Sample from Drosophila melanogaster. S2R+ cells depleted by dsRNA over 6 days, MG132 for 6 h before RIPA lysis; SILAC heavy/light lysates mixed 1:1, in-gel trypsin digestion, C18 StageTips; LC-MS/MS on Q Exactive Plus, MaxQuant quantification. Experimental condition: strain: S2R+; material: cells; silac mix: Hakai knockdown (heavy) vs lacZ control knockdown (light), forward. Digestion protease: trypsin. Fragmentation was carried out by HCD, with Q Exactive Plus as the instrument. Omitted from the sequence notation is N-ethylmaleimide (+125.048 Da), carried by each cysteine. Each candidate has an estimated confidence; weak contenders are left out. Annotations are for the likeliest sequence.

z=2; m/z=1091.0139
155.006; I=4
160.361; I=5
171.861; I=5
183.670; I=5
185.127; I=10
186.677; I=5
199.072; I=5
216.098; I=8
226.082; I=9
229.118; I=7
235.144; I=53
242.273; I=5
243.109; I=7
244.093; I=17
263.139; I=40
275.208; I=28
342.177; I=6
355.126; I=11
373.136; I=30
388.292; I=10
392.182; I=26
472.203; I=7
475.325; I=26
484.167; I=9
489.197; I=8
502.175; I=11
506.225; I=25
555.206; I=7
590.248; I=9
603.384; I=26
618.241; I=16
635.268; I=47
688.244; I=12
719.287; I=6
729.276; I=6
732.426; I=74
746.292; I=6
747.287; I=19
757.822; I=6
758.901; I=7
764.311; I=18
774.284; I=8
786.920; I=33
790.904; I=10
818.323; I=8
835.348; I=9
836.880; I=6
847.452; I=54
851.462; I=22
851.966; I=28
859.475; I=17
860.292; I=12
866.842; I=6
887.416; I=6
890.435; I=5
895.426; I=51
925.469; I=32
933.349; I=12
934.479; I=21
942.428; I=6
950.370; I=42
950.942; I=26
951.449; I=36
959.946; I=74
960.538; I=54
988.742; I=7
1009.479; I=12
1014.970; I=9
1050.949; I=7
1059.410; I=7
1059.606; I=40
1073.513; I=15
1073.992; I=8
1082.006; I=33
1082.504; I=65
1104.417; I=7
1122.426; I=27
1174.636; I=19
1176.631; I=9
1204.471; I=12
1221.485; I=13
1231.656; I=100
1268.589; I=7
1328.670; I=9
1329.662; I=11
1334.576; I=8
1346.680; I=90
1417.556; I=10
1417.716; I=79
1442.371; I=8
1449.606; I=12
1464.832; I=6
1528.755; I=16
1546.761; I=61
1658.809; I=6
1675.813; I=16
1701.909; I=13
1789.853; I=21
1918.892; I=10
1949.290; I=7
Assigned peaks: 275.208 y2 +KK; 388.292 y3 +L; 475.325 y4 +S; 603.384 y5 +Q; 732.426 y6 +E; 847.452 y7 +D; 960.538 y8 +L; 1059.606 y9 +V; 1174.636 y10 +D; 1231.656 y11 +G; 1346.680 y12 +D; 1417.716 y13 +A; 1546.761 y14 +E; 1675.813 y15 +E; 1789.853 y16 +N; 895.426 y16(2+); 1918.892 y17 +E; 959.946 y17(2+); 1009.479 y18(2+) +V; 263.139 b2 +YV; 392.182 b3 +E; 506.225 b4 +N; 635.268 b5 +E; 764.311 b6 +E; 835.348 b7 +A; 950.370 b8 +D; 1122.426 b10 +GD; 1221.485 b11 +V; 1334.576 b12 +L; 1449.606 b13 +D; 1328.670 y12-H2O; 1329.662 y12-NH3; 1528.755 y14-H2O; 950.942 y17-H2O(2+); 489.197 b4-NH3; 618.241 b5-NH3; 747.287 b6-NH3; 818.323 b7-NH3; 933.349 b8-NH3; 1104.417 b10-H2O; 1204.471 b11-NH3; 235.144 a2; 1082.006 parent-H2O(2+); 1082.504 parent-NH3(2+); 216.098 QS internal; 226.082 EN-H2O internal; 229.118 VE internal; 244.093 EN internal; 355.126 ENE-H2O internal; 373.136 ENE internal; 472.203 VENE internal; 502.175 ENEE internal; 951.449 y17-H2O(2+)+i
Plausible peptides: {"YVENEEADGDVLDEQSLKK": "99%"}
Mods: none
Mass error: +0.5 ppm
Intensity explained: 77%
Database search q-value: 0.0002
Taxon: Drosophila melanogaster
Neutral mass: 2180.013 Da